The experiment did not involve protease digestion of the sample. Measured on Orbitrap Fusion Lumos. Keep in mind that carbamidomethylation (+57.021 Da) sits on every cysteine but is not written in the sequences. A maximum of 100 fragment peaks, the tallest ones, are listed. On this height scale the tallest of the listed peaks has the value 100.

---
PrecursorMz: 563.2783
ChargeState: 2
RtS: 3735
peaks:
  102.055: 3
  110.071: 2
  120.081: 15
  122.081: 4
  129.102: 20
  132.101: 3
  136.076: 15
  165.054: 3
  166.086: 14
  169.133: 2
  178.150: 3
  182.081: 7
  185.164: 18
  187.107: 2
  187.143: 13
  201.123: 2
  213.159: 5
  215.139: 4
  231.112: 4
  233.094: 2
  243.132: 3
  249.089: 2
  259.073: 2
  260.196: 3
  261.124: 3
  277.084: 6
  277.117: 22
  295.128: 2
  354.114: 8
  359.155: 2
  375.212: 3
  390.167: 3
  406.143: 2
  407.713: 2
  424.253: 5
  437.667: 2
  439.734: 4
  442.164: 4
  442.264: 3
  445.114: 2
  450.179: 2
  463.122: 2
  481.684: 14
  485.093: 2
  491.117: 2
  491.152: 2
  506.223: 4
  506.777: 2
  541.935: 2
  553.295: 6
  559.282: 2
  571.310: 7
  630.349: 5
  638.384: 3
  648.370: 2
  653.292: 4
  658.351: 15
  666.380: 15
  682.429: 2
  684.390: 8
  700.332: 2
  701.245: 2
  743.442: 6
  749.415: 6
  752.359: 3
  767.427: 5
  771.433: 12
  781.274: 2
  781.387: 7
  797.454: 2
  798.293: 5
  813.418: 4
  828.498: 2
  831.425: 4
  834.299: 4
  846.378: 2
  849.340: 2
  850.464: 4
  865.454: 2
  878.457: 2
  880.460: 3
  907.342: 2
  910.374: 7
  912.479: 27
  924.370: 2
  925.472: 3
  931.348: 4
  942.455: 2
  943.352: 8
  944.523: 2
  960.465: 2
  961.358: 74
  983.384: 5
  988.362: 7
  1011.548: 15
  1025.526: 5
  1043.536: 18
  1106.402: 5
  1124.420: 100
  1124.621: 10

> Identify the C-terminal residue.
That is phenylalanine (F).

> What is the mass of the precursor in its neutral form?
M = (m/z − 1.00728) × 2 = 1124.542 Da.

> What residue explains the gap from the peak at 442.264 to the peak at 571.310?
Between the peaks lies a gap of 129.046, matching glutamate (E), for which the residue mass is 129.043.

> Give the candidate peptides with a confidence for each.
* EAKLEIM(+15.99)EF - very high, 99%

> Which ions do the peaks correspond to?
166.086 = y1; 295.128 = y2; 442.164 = y3; 925.472 = y7; 442.264 = b4; 571.310 = b5; 684.390 = b6; 831.425 = b7; 960.465 = b8; 277.117 = y2-H2O; 424.253 = b4-H2O; 553.295 = b5-H2O; 666.380 = b6-H2O; 767.427 = b7-CH4SO; 813.418 = b7-H2O; 942.455 = b8-H2O; 102.055 = a1; 120.081 = immonium F

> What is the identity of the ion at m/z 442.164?
m/z 442.164 corresponds to y3, i.e. the last 3 residues (MEF), charge 1+.

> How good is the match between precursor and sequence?
Theoretical m/z = 563.2785, thus error = -0.3 ppm.